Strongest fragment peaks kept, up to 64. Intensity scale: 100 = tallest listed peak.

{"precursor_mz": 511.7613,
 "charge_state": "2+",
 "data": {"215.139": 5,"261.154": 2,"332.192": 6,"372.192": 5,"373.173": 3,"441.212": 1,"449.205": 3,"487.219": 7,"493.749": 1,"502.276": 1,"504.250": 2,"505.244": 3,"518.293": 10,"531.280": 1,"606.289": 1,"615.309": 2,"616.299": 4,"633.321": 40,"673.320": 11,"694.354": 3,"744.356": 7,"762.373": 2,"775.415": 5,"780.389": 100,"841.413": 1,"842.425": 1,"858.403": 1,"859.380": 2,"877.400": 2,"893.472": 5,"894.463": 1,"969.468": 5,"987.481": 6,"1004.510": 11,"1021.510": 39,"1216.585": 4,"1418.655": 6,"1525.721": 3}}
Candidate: ELFDK(+58.01)ANK
Est. probability: 75%
Alternative assignments: n/a
Peak assignments: y2 at 261.15; y3 at 332.19; y4 at 518.29; y5 at 633.32; y6 at 780.39; y7 at 893.47; b6 at 762.37; y5-H2O at 615.31; y5-NH3 at 616.30; b3-H2O at 372.19; b4-H2O at 487.22; b5-H2O at 673.32; b6-H2O at 744.36; b6-NH3(2+) at 373.17; b7-H2O at 858.40; b7-NH3 at 859.38; a2 at 215.14; int. FDK(+58.01) at 449.21

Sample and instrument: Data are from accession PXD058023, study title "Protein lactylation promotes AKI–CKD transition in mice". This sample is of Mus musculus origin. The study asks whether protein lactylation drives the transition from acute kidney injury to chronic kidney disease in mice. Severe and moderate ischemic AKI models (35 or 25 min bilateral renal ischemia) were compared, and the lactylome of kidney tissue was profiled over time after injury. Sample conditions: material: kidney. enzyme=trypsin. The measurements were made on timsTOF Pro. Where isotope peaks gave a fragment's charge, it was converted to its singly charged m/z.